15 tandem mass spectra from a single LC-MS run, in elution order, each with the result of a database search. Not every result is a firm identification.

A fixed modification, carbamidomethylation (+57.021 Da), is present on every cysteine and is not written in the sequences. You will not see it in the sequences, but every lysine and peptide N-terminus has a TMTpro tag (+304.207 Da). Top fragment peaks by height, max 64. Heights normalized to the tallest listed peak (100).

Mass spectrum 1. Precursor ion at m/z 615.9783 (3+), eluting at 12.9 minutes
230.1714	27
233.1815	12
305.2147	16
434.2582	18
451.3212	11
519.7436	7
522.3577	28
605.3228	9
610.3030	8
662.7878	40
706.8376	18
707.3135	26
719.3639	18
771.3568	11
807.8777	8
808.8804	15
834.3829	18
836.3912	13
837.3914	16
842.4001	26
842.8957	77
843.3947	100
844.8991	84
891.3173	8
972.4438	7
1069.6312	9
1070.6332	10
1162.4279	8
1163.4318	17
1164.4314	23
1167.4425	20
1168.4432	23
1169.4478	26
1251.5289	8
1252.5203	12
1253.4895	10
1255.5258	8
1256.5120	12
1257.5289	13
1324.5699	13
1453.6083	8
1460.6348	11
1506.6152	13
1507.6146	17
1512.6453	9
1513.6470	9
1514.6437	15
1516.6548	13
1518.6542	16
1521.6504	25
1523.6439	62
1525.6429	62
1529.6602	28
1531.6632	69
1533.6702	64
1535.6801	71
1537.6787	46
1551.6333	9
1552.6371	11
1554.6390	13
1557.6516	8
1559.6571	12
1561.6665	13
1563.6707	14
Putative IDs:
  EGNNPAENGDAK + a sodium ion in place of a proton (+21.982 Da) (site open) (40%)
What each peak is: 522.36 -> y2 | 719.36 -> b4 | 434.26 -> b1 | 706.84 -> y11²⁺ | 305.21 -> tag ion | 1324.57 -> b10 | 451.32 -> y1 | 605.32 -> b3 | 610.30 -> parent-NH3³⁺

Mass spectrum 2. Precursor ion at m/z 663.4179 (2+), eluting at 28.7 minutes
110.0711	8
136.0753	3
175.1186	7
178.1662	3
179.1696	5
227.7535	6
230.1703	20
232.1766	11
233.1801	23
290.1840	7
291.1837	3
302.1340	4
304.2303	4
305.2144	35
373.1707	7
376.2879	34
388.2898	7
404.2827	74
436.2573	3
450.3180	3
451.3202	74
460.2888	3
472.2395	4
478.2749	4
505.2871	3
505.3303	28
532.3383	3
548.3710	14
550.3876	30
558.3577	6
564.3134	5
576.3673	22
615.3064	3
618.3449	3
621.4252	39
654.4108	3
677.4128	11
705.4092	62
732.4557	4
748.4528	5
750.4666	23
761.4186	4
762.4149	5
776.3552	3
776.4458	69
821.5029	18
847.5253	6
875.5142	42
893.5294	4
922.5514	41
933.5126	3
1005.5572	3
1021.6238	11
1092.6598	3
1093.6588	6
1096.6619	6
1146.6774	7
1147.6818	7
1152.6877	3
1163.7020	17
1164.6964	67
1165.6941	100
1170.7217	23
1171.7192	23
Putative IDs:
  VTAEAVK (99%)
PTMs: only the fixed ones; Error: +0.1 ppm; Bond coverage: 6 of 6; Protein's organism: Homo sapiens
What each peak is: 404.28 -> b1 | 451.32 -> y1 | 776.45 -> b5 | 705.41 -> b4 | 875.51 -> b6 | 922.55 -> y6 | 621.43 -> y3 | 305.21 -> tag ion | 376.29 -> a1 | 550.39 -> y2 | 505.33 -> b2 | 750.47 -> y4 | 576.37 -> b3 | 821.50 -> y5 | 548.37 -> a3 | 677.41 -> a4 | 373.17 -> internal-TAEA | 558.36 -> b3-H2O | 847.53 -> a6 | 748.45 -> a5 | 302.13 -> internal-TAE | 732.46 -> y4-H2O | 654.41 -> parent-H2O²⁺

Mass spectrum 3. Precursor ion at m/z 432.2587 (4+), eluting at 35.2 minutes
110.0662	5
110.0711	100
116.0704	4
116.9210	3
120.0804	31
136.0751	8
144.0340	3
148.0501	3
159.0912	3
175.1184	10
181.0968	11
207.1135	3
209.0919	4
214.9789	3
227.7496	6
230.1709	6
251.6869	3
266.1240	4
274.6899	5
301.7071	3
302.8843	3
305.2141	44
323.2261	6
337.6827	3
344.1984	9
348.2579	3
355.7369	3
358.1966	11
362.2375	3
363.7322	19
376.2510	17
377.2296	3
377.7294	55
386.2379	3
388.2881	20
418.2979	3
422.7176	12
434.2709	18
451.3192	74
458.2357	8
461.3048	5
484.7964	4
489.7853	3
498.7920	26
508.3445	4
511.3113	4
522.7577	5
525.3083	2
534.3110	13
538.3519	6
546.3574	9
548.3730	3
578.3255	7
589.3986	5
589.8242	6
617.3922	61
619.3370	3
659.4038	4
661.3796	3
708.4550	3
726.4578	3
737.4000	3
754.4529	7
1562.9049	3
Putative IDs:
  ALGAHLEAE[Dehydrated]PK (80%)
  ALGAHLE[Dehydrated]AEPK (10%)
The peaks do not settle the modification site.
Protein's organism: Homo sapiens
What each peak is under the best match: 110.07 -> Imm-H | 451.32 -> y1 | 617.39 -> b4 | 377.73 -> b5²⁺ | 305.21 -> tag ion | 498.79 -> b7²⁺ | 434.27 -> b6²⁺ | 376.25 -> b1 | 534.31 -> b8²⁺ | 181.10 -> internal-E[Dehydrated]P-CO | 546.36 -> b3 | 754.45 -> b5 | 589.82 -> b9²⁺ | 274.69 -> y2²⁺ | 589.40 -> a4 | 266.12 -> internal-GAH | 209.09 -> internal-E[Dehydrated]P | 659.40 -> y3 | 348.26 -> a1 | 489.79 -> b7-H2O²⁺ | 548.37 -> y2 | 726.46 -> a5 | 525.31 -> b8-H2O²⁺

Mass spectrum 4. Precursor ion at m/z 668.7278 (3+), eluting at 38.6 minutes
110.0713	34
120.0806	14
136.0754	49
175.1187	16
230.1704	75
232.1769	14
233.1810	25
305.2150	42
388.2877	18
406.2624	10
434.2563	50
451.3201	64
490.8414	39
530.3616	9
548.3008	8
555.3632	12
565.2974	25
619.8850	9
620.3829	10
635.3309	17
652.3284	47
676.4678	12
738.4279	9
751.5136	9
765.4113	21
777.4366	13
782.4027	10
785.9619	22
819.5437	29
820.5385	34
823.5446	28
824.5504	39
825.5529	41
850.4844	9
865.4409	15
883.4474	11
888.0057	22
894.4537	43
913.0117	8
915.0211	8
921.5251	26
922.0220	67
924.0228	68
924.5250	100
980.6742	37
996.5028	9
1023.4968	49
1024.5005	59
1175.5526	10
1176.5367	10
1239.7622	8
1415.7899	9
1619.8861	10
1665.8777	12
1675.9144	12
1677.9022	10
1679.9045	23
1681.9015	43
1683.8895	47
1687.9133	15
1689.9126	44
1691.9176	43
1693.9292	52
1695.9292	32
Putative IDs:
  EMSLEEPKK at M+1 (99%)
PTMs: only the fixed ones; Bond coverage: 7 of 8; Protein's organism: Homo sapiens
What each peak is: 451.32 -> y1 | 1024.50 -> b6+i | 434.26 -> b1 | 1023.50 -> b6 | 652.33 -> b3 | 894.45 -> b5 | 305.22 -> tag ion | 490.84 -> y3²⁺ | 980.67 -> y3 | 565.30 -> b2 | 765.41 -> b4 | 555.36 -> y4²⁺ | 620.38 -> y5²⁺+i | 406.26 -> a1 | 619.89 -> y5²⁺

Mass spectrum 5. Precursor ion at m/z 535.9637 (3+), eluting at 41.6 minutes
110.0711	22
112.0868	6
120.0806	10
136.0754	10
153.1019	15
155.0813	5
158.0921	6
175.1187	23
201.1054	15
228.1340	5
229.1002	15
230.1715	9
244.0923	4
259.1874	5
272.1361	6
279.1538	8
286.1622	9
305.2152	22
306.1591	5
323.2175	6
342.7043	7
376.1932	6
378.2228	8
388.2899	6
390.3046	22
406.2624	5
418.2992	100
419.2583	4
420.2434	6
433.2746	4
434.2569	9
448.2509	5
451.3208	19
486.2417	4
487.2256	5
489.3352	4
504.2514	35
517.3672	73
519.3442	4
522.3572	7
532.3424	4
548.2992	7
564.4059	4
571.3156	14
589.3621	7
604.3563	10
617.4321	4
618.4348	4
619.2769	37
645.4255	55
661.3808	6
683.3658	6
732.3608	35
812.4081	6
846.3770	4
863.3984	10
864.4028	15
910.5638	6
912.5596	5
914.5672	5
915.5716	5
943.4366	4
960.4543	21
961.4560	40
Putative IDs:
  IVQPMIDQSNR at M+1 (99%)
PTMs: only the fixed ones; Bond coverage: 9 of 10
What each peak is: 418.30 -> b1 | 517.37 -> b2 | 645.43 -> b3 | 961.46 -> y8+i | 619.28 -> y5 | 732.36 -> y6 | 504.25 -> y4 | 175.12 -> y1 | 305.22 -> tag ion | 390.30 -> a1 | 960.45 -> y8 | 201.11 -> internal-PM-CO | 864.40 -> y7+i | 229.10 -> internal-PM | 863.40 -> y7 | 376.19 -> y3 | 158.09 -> y1-NH3 | 112.09 -> Imm-R-NH3 | 272.14 -> y2-NH3 | 228.13 -> internal-VQ | 487.23 -> y4-NH3 | 618.43 -> a3+i | 846.38 -> y7-NH3 | 244.09 -> internal-DQ | 486.24 -> y4-H2O | 617.43 -> a3 | 943.44 -> y8-NH3

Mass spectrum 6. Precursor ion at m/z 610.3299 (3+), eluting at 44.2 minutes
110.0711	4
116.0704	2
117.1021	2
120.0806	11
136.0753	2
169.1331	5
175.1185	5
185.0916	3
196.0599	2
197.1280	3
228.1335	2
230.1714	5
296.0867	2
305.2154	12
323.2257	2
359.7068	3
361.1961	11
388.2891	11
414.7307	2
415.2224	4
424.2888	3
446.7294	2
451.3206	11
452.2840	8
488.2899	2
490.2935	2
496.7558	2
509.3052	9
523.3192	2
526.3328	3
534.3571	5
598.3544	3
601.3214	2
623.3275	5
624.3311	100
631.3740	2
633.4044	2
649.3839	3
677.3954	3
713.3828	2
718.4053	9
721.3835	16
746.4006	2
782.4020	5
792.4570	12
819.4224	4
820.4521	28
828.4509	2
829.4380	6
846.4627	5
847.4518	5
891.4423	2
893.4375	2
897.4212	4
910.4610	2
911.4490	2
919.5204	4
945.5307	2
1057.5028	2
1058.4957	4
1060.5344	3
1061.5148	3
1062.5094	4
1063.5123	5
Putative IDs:
  FGDPVVQS[Dehydrated]DM[Oxidation]K (85%)
PTMs: dehydration on S8 and oxidation on M10; Error: -0.4 ppm; Bond coverage: 10 of 10; Protein's organism: Homo sapiens
What each peak is: 624.33 -> b3 | 820.45 -> b5 | 721.38 -> b4 | 792.46 -> a5 | 305.22 -> tag ion | 451.32 -> y1 | 120.08 -> Imm-F | 509.31 -> b2 | 718.41 -> y4-CH4SO | 452.28 -> b1 | 169.13 -> internal-PV-CO | 534.36 -> y2-CH4SO | 846.46 -> y5-CH4SO | 782.40 -> y4 | 919.52 -> b6 | 649.38 -> y3-CH4SO | 424.29 -> a1 | 197.13 -> internal-PV | 598.35 -> y2 | 910.46 -> y5 | 446.73 -> y5-H2O²⁺ | 945.53 -> y6-CH4SO | 893.44 -> y5-NH3 | 228.13 -> internal-VQ | 713.38 -> y3 | 496.76 -> y6-NH3²⁺

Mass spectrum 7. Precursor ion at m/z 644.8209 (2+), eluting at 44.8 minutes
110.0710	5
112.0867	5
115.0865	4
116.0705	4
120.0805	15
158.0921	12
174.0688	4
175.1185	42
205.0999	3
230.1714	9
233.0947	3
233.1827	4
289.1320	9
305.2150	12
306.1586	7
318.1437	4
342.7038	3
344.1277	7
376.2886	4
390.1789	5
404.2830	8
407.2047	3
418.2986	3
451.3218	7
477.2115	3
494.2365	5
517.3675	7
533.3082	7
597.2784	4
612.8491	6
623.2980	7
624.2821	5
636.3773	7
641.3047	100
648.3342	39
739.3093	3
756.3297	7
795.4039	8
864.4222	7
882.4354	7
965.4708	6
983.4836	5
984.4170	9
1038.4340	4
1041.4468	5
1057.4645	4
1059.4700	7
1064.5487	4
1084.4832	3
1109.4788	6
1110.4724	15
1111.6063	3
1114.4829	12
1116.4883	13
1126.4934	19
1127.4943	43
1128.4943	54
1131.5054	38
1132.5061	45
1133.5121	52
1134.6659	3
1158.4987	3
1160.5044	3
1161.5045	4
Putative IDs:
  PMDFSTMR (99%)
PTMs: only the fixed ones; Error: -0.3 ppm; Bond coverage: 6 of 7
What each peak is: 641.30 -> y5 | 175.12 -> y1 | 648.33 -> b3 | 120.08 -> Imm-F | 158.09 -> y1-NH3 | 305.22 -> tag ion | 289.13 -> y2-NH3 | 795.40 -> b4 | 533.31 -> b2 | 306.16 -> y2 | 882.44 -> b5 | 623.30 -> y5-H2O | 756.33 -> y6 | 864.42 -> b5-H2O | 965.47 -> b6-H2O | 983.48 -> b6 | 624.28 -> y5-NH3 | 112.09 -> Imm-R-NH3 | 390.18 -> y3-NH3 | 494.24 -> y4 | 407.20 -> y3 | 739.31 -> y6-NH3 | 477.21 -> y4-NH3

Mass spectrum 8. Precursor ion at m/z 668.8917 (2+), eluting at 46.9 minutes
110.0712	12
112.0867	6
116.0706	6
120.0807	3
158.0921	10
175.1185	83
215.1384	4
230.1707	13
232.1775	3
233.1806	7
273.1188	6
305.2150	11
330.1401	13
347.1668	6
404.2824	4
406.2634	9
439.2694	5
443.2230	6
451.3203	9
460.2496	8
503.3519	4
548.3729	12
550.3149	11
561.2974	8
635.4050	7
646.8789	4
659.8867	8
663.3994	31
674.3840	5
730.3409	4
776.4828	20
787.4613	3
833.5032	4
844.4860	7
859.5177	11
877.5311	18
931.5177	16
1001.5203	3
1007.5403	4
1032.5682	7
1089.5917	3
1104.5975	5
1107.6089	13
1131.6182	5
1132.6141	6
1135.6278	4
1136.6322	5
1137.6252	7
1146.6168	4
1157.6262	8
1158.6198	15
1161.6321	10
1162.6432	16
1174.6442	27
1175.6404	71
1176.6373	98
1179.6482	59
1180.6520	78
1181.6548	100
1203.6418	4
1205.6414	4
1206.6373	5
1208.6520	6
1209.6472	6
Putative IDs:
  TSGLLTIGDR (99%)
PTMs: only the fixed ones; Error: +0.4 ppm; Bond coverage: 8 of 9; Protein's organism: Homo sapiens
What each peak is: 175.12 -> y1 | 663.40 -> b4 | 776.48 -> b5 | 877.53 -> b6 | 931.52 -> y9 | 330.14 -> y3-NH3 | 305.22 -> tag ion | 550.31 -> b3 | 859.52 -> b6-H2O | 158.09 -> y1-NH3 | 406.26 -> b1 | 561.30 -> y5 | 659.89 -> parent-H2O²⁺ | 460.25 -> y4 | 844.49 -> y8 | 635.41 -> a4 | 112.09 -> Imm-R-NH3 | 443.22 -> y4-NH3 | 273.12 -> y2-NH3 | 347.17 -> y3 | 674.38 -> y6 | 787.46 -> y7

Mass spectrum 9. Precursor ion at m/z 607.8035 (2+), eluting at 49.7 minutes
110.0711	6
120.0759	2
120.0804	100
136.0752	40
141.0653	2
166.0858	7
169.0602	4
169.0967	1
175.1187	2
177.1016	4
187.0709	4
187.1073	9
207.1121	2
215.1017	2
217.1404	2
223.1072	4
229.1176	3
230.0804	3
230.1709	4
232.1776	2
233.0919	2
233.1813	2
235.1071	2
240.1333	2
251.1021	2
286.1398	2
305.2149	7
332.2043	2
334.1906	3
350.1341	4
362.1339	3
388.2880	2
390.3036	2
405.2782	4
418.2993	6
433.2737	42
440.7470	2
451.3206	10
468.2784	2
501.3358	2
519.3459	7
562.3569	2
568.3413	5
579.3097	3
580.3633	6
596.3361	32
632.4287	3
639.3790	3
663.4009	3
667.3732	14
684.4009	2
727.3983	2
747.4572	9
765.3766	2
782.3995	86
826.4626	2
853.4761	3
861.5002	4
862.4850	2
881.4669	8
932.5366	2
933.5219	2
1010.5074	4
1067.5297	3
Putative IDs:
  QYADVE[Dehydrated]GF (80%)
What each peak is: 120.08 -> Imm-F | 782.40 -> b4 | 433.27 -> b1 | 136.08 -> Imm-Y | 596.34 -> b2 | 667.37 -> b3 | 187.11 -> internal-DV-CO | 881.47 -> b5 | 305.21 -> tag ion | 166.09 -> y1 | 568.34 -> a2 | 350.13 -> internal-YAD | 405.28 -> a1 | 223.11 -> y2 | 187.07 -> internal-AD | 169.06 -> internal-E[Dehydrated]G | 579.31 -> b2-NH3 | 639.38 -> a3 | 853.48 -> a5 | 235.11 -> internal-YA | 141.07 -> internal-E[Dehydrated]G-CO | 765.38 -> b4-NH3 | 207.11 -> internal-YA-CO | 286.14 -> internal-ADV | 215.10 -> internal-DV

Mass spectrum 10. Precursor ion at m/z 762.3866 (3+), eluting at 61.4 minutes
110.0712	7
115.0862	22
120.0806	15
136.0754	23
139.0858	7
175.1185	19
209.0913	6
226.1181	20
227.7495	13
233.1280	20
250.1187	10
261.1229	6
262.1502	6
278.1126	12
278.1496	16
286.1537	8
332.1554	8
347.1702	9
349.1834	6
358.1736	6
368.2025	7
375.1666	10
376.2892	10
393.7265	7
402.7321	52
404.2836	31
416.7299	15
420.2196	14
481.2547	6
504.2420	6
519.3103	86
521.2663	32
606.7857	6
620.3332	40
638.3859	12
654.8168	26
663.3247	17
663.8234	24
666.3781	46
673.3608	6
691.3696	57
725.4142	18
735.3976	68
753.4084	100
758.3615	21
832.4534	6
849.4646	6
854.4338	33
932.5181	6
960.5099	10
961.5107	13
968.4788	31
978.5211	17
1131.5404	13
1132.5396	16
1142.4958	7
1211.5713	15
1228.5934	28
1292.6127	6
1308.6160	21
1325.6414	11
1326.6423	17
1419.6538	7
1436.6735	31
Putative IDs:
  VDFS[Dehydrated]PQPPYNYAVTASSR (80%)
What each peak is: 519.31 -> b2 | 735.40 -> b4 | 691.37 -> y7 | 666.38 -> b3 | 620.33 -> y6 | 854.43 -> y8 | 521.27 -> y5 | 968.48 -> y9 | 404.28 -> b1 | 1436.67 -> y13-NH3 | 1228.59 -> y11 | 654.82 -> y12-NH3²⁺ | 663.82 -> y12²⁺+i | 136.08 -> Imm-Y | 1308.62 -> y12-NH3 | 226.12 -> internal-PQ | 233.13 -> internal-PY-CO | 175.12 -> y1 | 1326.64 -> y12+i | 663.32 -> y12²⁺ | 1132.54 -> y10+i | 120.08 -> Imm-F | 1211.57 -> y11-NH3 | 420.22 -> y4 | 1131.54 -> y10 | 961.51 -> b6+i | 638.39 -> a3 | 278.11 -> internal-YN | 1325.64 -> y12 | 960.51 -> b6 | 250.12 -> internal-YN-CO | 376.29 -> a1 | 375.17 -> internal-PYN | 332.16 -> y3-NH3 | 832.45 -> b5 | 504.24 -> y5-NH3 | 358.17 -> internal-PPY | 349.18 -> y3 | 262.15 -> y2 | 261.12 -> internal-PY | 932.52 -> a6 | 673.36 -> y7-H2O

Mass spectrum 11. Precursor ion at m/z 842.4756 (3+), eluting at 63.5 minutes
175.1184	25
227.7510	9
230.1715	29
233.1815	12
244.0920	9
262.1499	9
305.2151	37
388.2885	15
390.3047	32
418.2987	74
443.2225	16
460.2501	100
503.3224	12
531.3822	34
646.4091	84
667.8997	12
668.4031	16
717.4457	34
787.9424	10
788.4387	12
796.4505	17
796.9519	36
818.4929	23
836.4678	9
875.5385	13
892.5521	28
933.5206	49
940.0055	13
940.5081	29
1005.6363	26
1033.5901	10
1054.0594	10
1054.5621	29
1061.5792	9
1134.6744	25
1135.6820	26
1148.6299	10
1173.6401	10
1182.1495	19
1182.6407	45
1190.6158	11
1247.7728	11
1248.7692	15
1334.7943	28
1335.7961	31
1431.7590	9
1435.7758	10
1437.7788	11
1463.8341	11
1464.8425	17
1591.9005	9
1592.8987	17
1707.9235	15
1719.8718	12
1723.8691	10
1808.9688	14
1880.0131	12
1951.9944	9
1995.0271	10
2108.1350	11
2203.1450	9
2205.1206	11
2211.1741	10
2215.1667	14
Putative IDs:
  ILDATDQESLELKPTSR at M+1 (90%)
PTMs: only the fixed ones; Bond coverage: 15 of 16; Protein's organism: Homo sapiens
What each peak is: 460.25 -> y4 | 646.41 -> b3 | 418.30 -> b1 | 933.52 -> b6 | 305.22 -> tag ion | 796.95 -> y11²⁺+i | 717.45 -> b4 | 531.38 -> b2 | 390.30 -> a1 | 1335.80 -> y9+i | 940.51 -> y14²⁺+i | 1054.56 -> y16²⁺+i | 1334.79 -> y9 | 892.55 -> y5 | 1135.68 -> y7+i | 1005.64 -> y6 | 1134.67 -> y7 | 175.12 -> y1 | 818.49 -> b5 | 1464.84 -> y10+i | 796.45 -> y11²⁺ | 1592.90 -> y11+i | 443.22 -> y4-NH3 | 668.40 -> y9²⁺+i | 1248.77 -> y8+i | 940.01 -> y14²⁺ | 788.44 -> y11-NH3²⁺+i | 503.32 -> y6²⁺ | 667.90 -> y9²⁺ | 1190.62 -> b8 | 1463.83 -> y10 | 1247.77 -> y8 | 1033.59 -> a7 | 787.94 -> y11-NH3²⁺ | 1054.06 -> y16²⁺ | 244.09 -> internal-DQ | 1591.90 -> y11 | 836.47 -> parent-NH3³⁺ | 1061.58 -> b7 | 262.15 -> y2

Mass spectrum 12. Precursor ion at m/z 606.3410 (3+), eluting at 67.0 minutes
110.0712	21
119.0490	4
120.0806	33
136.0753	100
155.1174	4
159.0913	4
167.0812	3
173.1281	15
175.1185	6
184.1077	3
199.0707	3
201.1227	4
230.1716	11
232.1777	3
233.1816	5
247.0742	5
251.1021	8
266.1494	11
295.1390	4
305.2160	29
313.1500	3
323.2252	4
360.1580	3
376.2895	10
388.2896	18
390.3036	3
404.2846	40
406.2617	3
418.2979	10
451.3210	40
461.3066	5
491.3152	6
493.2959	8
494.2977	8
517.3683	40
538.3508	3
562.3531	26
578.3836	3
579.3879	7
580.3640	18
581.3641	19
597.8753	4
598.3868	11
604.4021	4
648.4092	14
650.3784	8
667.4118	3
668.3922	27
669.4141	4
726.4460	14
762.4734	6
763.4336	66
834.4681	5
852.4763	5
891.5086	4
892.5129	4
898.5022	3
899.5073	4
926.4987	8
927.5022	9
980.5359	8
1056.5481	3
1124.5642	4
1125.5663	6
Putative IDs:
  VIMDYES[Dehydrated]LEK (80%)
  VIMDYE[Dehydrated]SLEK (5%)
The peaks do not settle the modification site.
Protein's organism: Homo sapiens
What each peak is under the best match: 136.08 -> Imm-Y | 763.43 -> b4 | 517.37 -> b2 | 451.32 -> y1 | 404.28 -> b1 | 305.22 -> tag ion | 562.35 -> y2-H2O | 580.36 -> y2 | 648.41 -> b3 | 376.29 -> a1 | 927.50 -> b5+i | 926.50 -> b5 | 762.47 -> y4 | 247.07 -> internal-MD | 899.51 -> a5+i | 1124.56 -> b7 | 891.51 -> y5 | 898.50 -> a5 | 199.07 -> internal-ES[Dehydrated] | 360.16 -> internal-IMD

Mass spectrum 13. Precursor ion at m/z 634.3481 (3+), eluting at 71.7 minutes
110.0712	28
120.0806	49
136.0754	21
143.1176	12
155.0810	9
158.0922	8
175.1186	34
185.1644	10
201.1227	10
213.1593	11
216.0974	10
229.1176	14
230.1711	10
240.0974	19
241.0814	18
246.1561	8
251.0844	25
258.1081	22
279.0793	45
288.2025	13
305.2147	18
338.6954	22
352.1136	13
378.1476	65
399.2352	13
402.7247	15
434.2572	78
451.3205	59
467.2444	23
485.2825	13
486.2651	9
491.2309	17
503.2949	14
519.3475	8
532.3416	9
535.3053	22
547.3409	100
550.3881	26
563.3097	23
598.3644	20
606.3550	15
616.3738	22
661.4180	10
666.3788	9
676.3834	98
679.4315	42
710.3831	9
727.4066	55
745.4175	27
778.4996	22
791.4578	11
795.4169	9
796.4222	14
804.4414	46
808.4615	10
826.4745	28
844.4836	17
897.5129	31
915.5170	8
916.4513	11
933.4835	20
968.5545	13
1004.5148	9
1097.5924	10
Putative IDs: unknown

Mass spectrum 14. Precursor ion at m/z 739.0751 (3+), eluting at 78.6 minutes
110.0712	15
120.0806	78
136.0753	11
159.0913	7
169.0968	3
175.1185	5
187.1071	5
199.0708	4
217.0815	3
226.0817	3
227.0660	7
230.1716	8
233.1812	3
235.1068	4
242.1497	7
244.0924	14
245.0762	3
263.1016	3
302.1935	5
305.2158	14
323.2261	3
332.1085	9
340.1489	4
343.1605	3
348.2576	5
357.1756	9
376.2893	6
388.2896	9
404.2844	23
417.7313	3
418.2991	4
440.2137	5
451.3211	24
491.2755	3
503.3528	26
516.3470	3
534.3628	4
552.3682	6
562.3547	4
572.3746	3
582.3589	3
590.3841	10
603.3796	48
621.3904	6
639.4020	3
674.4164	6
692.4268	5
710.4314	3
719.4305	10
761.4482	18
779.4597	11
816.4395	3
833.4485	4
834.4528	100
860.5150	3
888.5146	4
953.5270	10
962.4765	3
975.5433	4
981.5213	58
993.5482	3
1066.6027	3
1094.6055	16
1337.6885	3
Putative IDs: no peptide assigned

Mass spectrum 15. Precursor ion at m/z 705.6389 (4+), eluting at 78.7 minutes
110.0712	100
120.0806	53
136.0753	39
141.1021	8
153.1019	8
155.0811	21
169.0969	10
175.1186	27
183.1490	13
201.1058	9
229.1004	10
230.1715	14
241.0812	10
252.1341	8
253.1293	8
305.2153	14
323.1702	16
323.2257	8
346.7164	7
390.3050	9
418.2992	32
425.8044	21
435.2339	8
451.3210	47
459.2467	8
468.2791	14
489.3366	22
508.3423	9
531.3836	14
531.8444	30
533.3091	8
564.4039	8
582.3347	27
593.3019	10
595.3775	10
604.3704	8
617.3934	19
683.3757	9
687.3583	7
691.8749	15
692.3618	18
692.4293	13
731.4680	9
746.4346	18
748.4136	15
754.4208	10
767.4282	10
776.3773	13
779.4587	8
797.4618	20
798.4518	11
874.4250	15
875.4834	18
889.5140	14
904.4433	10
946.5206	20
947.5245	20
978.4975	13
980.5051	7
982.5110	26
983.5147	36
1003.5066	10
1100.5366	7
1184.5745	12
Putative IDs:
  LAQEEAPGPAPLVSAVPMATPAPAAR at M+3 (90%)
PTMs: only the fixed ones; Bond coverage: 11 of 25; Protein's organism: Homo sapiens
What each peak is: 983.51 -> y10+i | 418.30 -> b1 | 175.12 -> y1 | 582.33 -> y6 | 982.51 -> y10 | 489.34 -> b2 | 947.52 -> b6+i | 946.52 -> b6 | 617.39 -> b3 | 746.43 -> b4 | 875.48 -> b5 | 323.17 -> internal-APGP | 305.22 -> tag ion | 468.28 -> internal-PLVSA | 754.42 -> y8 | 390.31 -> a1 | 683.38 -> y7 | 252.13 -> internal-PGP | 533.31 -> internal-PGPAPL

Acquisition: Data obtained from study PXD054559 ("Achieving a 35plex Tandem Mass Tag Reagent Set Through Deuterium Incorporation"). Sample species: Homo sapiens. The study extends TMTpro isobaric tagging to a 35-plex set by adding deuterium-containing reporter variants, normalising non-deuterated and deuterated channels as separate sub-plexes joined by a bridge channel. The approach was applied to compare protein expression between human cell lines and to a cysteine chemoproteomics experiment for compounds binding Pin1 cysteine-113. Sample details: material: cells. Proteins were subjected to digestion with trypsin. The peptide ions were fragmented by HCD.